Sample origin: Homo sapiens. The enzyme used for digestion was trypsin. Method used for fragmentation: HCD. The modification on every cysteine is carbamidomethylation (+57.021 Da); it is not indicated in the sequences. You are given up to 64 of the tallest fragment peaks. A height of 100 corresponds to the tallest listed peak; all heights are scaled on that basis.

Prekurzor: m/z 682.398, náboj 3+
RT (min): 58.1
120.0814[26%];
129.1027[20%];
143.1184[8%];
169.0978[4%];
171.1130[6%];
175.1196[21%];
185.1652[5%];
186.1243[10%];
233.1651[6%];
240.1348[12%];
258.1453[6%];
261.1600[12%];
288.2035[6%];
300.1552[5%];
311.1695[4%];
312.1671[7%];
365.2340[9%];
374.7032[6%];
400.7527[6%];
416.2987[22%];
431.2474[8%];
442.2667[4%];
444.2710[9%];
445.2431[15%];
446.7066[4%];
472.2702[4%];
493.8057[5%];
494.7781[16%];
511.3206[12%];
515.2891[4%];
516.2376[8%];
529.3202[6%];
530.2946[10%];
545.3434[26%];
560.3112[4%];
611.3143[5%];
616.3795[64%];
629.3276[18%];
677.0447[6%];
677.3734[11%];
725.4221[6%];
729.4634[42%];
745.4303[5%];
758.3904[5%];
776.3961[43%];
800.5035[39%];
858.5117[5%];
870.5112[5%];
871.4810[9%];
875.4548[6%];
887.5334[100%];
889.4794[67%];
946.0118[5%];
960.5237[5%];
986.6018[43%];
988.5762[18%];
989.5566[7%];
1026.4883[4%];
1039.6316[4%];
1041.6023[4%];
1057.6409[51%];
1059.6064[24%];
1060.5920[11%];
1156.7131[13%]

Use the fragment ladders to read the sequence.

From precursor m/z 682.398 and charge 3+, the neutral mass comes to 2044.172 Da.

In the y series, reading runs from the C-terminus and begins at water plus a proton (19.018):
y1 175.1196: +156.1018 = R
y2 288.2035: +113.0839 = L/I
y3 416.2987: +128.0952 = K
y4 545.3434: +129.0447 = E
y5 616.3795: +71.0361 = A
y6 729.4634: +113.0839 = L/I
y7 800.5035: +71.0401 = A
y8 887.5334: +87.0299 = S
y9 986.6018: +99.0684 = V
y10 1057.6409: +71.0391 = A
y11 1156.7131: +99.0722 = V
From the final y ion to the full peptide (MH+): 888.47 = a gap of unknown composition

b ladder (N-terminus first), start = proton (1.007):
b 516.2376: +515.2303 = a gap of unknown composition
b 629.3276: +113.0900 = L/I
b 776.3961: +147.0685 = F
b 889.4794: +113.0833 = L/I

These singly charged ions give only part of the sequence: [515.2303]LFLVAVSALAEKLR. Each L may be isoleucine.

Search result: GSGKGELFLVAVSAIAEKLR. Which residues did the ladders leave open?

GSGKGE weighs 515.234, for the gap of 515.2303.
The whole peptide comes to 2044.168 Da, against 2044.172 measured.

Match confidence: 0.99
Fragment ions: 120.0814: Imm-F, 143.1184: internal-VA-28, 171.1130: internal-VA, 175.1196: y1, 186.1243: internal-GK, 233.1651: internal-LF-28, 240.1348: internal-EK-18, 258.1453: internal-EK, 261.1600: internal-LF, 288.2035: y2, 300.1552: internal-GEL, 312.1671: b4-18, 365.2340: y6^2+, 400.7527: y7^2+, 416.2987: y3, 442.2667: internal-IAEK, 444.2710: y8^2+, 445.2431: b9^2+, 493.8057: y9^2+, 494.7781: b10^2+, 516.2376: b6, 529.3202: y10^2+, 530.2946: b11^2+, 545.3434: y4, 611.3143: b7-18, 616.3795: y5, 629.3276: b7, 729.4634: y6, 758.3904: b8-18, 776.3961: b8, 800.5035: y7, 858.5117: y16^2+, 870.5112: y8-17, 887.5334: y8, 889.4794: b9, 986.6018: y9, 1039.6316: y10-18, 1057.6409: y10, 1156.7131: y11